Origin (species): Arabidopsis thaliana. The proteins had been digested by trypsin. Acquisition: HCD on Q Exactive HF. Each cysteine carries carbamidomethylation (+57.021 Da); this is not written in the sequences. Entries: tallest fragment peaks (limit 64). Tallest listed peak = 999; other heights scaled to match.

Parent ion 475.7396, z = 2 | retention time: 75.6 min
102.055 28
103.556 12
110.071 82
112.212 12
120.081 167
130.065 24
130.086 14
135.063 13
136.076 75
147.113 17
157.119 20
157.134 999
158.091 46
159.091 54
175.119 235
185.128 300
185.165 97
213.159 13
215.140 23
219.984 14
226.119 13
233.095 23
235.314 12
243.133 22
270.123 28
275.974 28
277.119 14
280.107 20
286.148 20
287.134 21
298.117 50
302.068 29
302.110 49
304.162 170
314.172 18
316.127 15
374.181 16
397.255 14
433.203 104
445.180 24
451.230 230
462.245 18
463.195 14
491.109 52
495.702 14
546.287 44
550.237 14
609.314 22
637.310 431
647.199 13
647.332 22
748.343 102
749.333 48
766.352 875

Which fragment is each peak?
| m/z | ion |
|---|---|
| 175.119 | y1 |
| 304.162 | y2 |
| 451.230 | y3 |
| 637.310 | y4 |
| 766.352 | y5 |
| 185.128 | b2 |
| 314.172 | b3 |
| 158.091 | y1-NH3 |
| 286.148 | y2-H2O |
| 287.134 | y2-NH3 |
| 748.343 | y5-H2O |
| 157.134 | a2 |
| 215.140 | int(IE-CO) |
| 243.133 | int(IE) |
| 277.119 | int(FE) |
| 298.117 | int(EW-H2O) |
| 316.127 | int(EW) |
| 463.195 | int(EWF) |
| 102.055 | E immonium |
| 120.081 | F immonium |
| 159.091 | W immonium |

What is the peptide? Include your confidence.
AIEWFER (confident, 99%)

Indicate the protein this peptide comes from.
Pentatricopeptide repeat-containing protein At5g46580, chloroplastic (At5g46580, Q9LS25), residues 240 to 246.

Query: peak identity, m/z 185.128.
m/z 185.128 represents b2, namely the first 2 residues (AI), charge 1+.

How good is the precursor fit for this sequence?
Calc. m/z 475.7402, error -1.2 ppm.